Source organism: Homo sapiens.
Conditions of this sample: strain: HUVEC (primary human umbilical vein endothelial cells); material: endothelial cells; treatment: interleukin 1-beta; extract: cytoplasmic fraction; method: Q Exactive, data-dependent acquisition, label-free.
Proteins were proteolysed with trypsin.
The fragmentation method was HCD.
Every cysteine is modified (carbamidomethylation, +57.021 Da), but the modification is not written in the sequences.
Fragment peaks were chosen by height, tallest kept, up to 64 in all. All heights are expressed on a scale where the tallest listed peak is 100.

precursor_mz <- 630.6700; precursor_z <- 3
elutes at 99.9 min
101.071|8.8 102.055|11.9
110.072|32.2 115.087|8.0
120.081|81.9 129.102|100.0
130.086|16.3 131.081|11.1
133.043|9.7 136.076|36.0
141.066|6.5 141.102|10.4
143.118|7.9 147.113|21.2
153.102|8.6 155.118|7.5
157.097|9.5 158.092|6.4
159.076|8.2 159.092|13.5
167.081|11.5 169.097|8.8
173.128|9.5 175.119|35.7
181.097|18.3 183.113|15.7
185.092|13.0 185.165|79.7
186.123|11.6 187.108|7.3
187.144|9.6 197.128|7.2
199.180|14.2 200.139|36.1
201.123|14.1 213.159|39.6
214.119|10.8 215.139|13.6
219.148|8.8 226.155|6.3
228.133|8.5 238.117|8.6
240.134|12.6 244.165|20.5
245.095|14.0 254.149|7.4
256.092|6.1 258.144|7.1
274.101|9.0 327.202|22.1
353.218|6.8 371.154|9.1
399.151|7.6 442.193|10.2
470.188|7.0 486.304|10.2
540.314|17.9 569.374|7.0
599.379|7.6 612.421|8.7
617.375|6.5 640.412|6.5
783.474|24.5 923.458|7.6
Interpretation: IVNIFNGTSCPSLGGKPK as its M+1 isotope
Certainty: highly likely, 85%
Other contenders: IVNIFN(+0.98)GTSCPSLGGKPK (less likely, 5%)
A deamidated peptide is hard to tell from a heavier isotope of the unmodified one.
Modifications: only the fixed ones
Theoretical neutral mass: 1887.9877 Da
Explained intensity: 46%
Backbone bonds with an ion: 6 of 17
Protein: Caspase-9 (CASP9, P55211)
Taxon: Homo sapiens
Observed mass: 1888.988 Da (M+1 peak)
Order not fixed by the main ion series: I1-V2, I4-C10, P11-L13, G14-K16
Annotation (best match): 120.081 immonium F, 129.102 y1-H2O, 130.086 y1-NH3, 133.043 immonium C(cam), 147.113 y1, 185.165 a2, 213.159 b2, 226.155 y2-H2O, 228.133 LGG internal, 240.134 SLG-H2O internal, 244.165 y2, 258.144 SLG internal, 327.202 b3, 486.304 y5, 540.314 PSLGGK internal, 783.474 y8